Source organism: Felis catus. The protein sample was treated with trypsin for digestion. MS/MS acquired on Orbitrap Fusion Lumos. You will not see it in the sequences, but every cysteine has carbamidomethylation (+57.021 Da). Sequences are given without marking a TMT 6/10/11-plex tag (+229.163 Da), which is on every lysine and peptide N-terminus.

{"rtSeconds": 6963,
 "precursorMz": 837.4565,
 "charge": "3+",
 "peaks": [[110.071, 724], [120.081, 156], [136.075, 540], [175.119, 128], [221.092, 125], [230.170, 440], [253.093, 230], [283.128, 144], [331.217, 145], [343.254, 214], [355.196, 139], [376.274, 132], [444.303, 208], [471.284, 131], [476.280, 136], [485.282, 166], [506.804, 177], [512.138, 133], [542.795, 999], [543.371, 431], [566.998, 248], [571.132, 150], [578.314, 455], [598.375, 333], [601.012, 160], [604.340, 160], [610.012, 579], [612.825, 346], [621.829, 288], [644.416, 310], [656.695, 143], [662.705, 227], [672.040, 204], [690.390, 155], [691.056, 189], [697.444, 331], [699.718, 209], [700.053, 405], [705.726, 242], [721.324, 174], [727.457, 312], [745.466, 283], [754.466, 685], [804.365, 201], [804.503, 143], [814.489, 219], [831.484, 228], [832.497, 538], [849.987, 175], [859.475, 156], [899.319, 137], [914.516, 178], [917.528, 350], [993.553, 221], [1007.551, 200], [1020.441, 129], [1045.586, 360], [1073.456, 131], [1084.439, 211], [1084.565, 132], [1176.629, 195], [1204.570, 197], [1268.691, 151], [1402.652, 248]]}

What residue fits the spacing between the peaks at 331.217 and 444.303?
It works out to 113.086, which fits leucine or isoleucine (L/I) (residue mass 113.084).

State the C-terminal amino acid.
Tyrosine [Y].

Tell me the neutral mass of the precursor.
2509.348 Da. Working: subtract the proton mass 1.00728 from the m/z, then multiply by 3.

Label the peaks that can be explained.
110.071 imm(H), 136.075 imm(Y), 230.170 tag ion, 253.093 HD internal, 283.128 y2, 331.217 b1, 444.303 b2, 476.280 b7-18(2+), 485.282 b7(2+), 542.795 b8(2+), 543.371 b3, 578.314 b9(2+), 612.825 b10-18(2+), 621.829 b10(2+), 644.416 b4, 727.457 b5-18, 745.466 b5, 804.503 a6, 814.489 b6-18, 832.497 b6, 849.987 b12(2+), 914.516 b13(2+), 1007.551 b14(2+)

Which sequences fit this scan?
TLVTTSHDASVKEWTITY (prob. 99%)

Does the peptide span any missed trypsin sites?
Cleavage was missed after K12, for a total of 1.

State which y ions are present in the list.
y2.

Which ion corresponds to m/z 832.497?
The peak at m/z 832.497 comes from b6, that is, the first 6 residues (TLVTTS), charge 1+.